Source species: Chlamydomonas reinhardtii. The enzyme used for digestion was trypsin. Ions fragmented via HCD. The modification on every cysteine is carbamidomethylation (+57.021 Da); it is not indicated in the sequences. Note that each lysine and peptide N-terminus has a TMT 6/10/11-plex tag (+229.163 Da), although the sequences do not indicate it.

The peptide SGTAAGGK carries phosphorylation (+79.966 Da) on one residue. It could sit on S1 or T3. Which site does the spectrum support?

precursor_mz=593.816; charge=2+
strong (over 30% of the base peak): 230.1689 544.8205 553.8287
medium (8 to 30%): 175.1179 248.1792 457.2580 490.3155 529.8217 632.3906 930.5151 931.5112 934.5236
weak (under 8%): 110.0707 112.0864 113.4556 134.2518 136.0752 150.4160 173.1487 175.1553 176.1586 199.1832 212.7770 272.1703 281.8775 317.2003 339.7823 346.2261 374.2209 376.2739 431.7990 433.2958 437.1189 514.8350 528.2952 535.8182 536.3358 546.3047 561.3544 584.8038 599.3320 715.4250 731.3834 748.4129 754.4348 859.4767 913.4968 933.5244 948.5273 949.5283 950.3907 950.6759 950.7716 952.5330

Checked against b1 at 317.2003 and b2 at 374.2209: T3 fits, no fit for S1. The modified residue is T3: SGT[Phospho]AAGGK.

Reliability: very high, 99%
Matched peaks: {"544.8205": "precursor-H3PO4 2+", "230.1689": "cleaved tag", "457.2580": "b3-H3PO4", "632.3906": "y5", "490.3155": "y3", "561.3544": "y4", "376.2739": "y1", "584.8038": "precursor-H2O 2+", "528.2952": "b4-H3PO4", "433.2958": "y2", "599.3320": "b5-H3PO4", "374.2209": "b2", "317.2003": "b1", "715.4250": "y6-H3PO4", "346.2261": "a2"}